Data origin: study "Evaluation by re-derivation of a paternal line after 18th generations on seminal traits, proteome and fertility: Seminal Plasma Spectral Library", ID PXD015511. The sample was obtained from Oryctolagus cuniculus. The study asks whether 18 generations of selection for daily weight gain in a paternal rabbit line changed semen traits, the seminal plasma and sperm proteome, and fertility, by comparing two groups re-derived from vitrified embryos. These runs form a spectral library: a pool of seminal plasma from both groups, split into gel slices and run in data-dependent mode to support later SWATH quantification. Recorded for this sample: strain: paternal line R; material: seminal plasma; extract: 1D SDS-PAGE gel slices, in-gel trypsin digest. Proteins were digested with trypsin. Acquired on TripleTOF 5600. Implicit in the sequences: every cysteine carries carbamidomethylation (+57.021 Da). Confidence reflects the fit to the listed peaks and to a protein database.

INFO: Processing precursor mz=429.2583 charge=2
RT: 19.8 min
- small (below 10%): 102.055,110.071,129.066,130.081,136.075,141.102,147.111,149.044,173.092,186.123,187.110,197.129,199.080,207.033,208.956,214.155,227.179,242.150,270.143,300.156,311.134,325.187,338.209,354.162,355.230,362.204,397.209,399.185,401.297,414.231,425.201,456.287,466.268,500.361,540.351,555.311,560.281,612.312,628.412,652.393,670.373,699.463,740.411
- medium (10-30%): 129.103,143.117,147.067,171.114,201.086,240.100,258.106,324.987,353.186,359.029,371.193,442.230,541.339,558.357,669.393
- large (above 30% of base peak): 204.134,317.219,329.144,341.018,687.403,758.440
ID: VAEQLLGK
Conf.: firm, 99%
Monoisotopic mass: 856.5018 Da
Mass error: +0.3 ppm
Matched intensity: 52%
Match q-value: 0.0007
Protein: Semen coagulum protein (SVP200, A0A7M1IL81)
Precursor neutral mass: 856.502 Da
Residues whose order the peaks leave open: Q4-L5
Peak labels:
758.440 → y7
687.403 → y6
204.134 → y2
329.144 → int AEQ
317.219 → y3
143.117 → a2
442.230 → int AEQL
558.357 → y5
371.193 → int EQL
669.393 → y6-H2O
171.114 → b2
129.103 → y1-H2O
541.339 → y5-NH3
186.123 → y2-H2O
147.111 → y1
187.110 → y2-NH3
300.156 → b3
102.055 → immonium E
311.134 → int AEQ-H2O
670.373 → y6-NH3